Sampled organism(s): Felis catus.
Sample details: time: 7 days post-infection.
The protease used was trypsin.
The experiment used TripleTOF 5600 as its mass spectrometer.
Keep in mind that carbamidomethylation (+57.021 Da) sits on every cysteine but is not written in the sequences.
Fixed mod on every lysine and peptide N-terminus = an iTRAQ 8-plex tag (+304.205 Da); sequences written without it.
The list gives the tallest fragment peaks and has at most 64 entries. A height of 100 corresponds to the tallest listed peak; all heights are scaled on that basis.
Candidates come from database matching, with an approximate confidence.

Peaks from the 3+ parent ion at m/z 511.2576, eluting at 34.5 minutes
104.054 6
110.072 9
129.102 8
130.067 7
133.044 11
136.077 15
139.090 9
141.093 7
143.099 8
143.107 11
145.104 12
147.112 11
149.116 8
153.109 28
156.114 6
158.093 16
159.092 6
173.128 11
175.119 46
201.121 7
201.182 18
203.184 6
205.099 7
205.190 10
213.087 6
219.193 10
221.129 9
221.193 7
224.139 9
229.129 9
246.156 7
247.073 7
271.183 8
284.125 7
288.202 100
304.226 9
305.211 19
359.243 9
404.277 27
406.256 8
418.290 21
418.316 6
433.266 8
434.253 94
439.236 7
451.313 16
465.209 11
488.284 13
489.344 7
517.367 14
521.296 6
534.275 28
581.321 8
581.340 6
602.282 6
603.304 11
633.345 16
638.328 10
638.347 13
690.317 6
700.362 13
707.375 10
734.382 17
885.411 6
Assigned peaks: 175.119 y1, 288.202 y2, 534.275 y4, 633.345 y5, 734.382 y6, 434.253 b1, 581.321 b2, 638.347 b3, 158.093 y1-17, 406.256 a1, 104.054 imm(M), 133.044 imm(C(cam)), 305.211 whole tag
Putative IDs: {"EFGCTVMDLR": 0.99}
Modifications: only the fixed ones | Calculated monoisotopic mass: 1530.7477 Da | Precursor error: +2.1 ppm | Matched intensity: 43% | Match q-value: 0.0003 | From protein: Calcium-transporting ATPase (ATP2B4, A0ABI7YRU4) | Protein positions: 21-30 | Organism: Felis catus | Observed mass: 1530.751 Da | Order taken from the database: M7-D8